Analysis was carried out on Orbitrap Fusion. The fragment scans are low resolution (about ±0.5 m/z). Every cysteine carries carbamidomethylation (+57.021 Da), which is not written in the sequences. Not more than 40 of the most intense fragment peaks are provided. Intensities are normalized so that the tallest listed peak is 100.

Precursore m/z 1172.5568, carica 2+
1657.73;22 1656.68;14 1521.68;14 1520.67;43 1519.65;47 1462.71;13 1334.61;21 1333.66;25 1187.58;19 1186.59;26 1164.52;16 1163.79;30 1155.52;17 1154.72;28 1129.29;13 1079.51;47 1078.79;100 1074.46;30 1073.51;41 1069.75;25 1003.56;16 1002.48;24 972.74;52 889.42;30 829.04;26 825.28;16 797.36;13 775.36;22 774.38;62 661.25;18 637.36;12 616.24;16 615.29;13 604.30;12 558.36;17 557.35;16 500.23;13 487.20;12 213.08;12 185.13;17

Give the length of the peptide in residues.
Length: 22 residues.

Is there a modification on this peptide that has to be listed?
Yep: a heavy SILAC label on R22.

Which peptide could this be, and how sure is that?
#1 STPDGTEHGEFLALDLGGTNFR(+10)	confident, 99%

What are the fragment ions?
1078.79 [y20++] | 774.38 [y7+] | 972.74 [y18++] | 1519.65 [y14+] | 1520.67 [y14+ M+1] | 1073.51 [y10+] | 1163.79 [precursor-H2O++] | 889.42 [y8+] | 1074.46 [y10+ M+1] | 829.04 [y15++] | 1186.59 [y11+] | 1333.66 [y12+] | 1002.48 [y9+] | 775.36 [y7+ M+1] | 1334.61 [y12+ M+1] | 1187.58 [y11+ M+1] | 661.25 [y6+] | 185.13 [y1+] | 1164.52 [precursor-NH3++] | 1003.56 [y9+ M+1] | 825.28 [b8+] | 1656.68 [y15+] | 797.36 [a8+] | 1462.71 [y13+] | 1129.29 [y21++] | 604.30 [y5+]

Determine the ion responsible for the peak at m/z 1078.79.
The m/z 1078.79 peak is y20++, meaning the last 20 residues (PDGTEHGEFLALDLGGTNFR), charge 2+.

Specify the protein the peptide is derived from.
Hexokinase-2 (HK2, P52789), residues 70 to 91.

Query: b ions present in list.
b8.

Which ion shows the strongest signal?
At m/z 1078.79 the ion is y20++, which denotes the last 20 residues (PDGTEHGEFLALDLGGTNFR), charge 2+.